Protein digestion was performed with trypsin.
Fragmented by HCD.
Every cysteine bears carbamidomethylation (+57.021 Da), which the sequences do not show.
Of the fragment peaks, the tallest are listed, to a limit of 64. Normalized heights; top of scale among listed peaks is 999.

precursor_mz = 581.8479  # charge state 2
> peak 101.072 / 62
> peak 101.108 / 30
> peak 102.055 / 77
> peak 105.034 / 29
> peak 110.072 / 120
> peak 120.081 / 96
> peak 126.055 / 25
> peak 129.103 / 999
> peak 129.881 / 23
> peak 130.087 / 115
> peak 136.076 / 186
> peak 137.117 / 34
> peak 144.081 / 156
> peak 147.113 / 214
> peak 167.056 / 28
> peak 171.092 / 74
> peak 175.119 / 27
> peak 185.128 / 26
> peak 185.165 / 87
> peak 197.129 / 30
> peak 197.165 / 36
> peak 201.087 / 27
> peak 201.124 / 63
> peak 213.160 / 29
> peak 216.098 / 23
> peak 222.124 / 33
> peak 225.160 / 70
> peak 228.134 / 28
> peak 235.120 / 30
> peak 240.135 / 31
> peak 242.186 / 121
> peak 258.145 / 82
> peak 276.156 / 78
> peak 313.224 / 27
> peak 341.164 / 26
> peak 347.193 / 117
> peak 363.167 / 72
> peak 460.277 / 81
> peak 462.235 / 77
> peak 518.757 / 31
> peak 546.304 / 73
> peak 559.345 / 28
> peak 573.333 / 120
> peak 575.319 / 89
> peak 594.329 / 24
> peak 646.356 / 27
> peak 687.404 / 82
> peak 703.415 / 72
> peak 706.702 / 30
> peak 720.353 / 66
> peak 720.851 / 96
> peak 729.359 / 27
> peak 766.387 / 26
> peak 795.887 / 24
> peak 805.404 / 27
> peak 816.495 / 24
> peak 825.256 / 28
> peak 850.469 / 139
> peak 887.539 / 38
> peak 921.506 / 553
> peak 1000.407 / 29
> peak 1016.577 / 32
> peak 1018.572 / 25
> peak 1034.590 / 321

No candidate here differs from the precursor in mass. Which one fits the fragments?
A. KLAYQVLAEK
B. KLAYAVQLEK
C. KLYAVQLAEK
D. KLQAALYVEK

A
Number of matched b and y ions: 15 for A, 10 for B, 12 for C and 7 for D.

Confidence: 99%
Annotated peaks:
101.072	Imm-Q
101.108	a1
102.055	Imm-E
129.103	y1-H2O
130.087	y1-NH3
136.076	Imm-Y
147.113	y1
185.128	int LA
185.165	int VL-CO
201.087	int AE
213.160	int VL
225.160	b2-NH3
228.134	int QV
242.186	b2
258.145	y2-H2O
276.156	y2
313.224	b3
347.193	y3
363.167	int AYQ
460.277	y4
462.235	int AYQV
559.345	y5
573.333	precursor-NH3++
687.404	y6
703.415	b6
816.495	b7
850.469	y7
887.539	b8
921.506	y8
1016.577	b9
1034.590	y9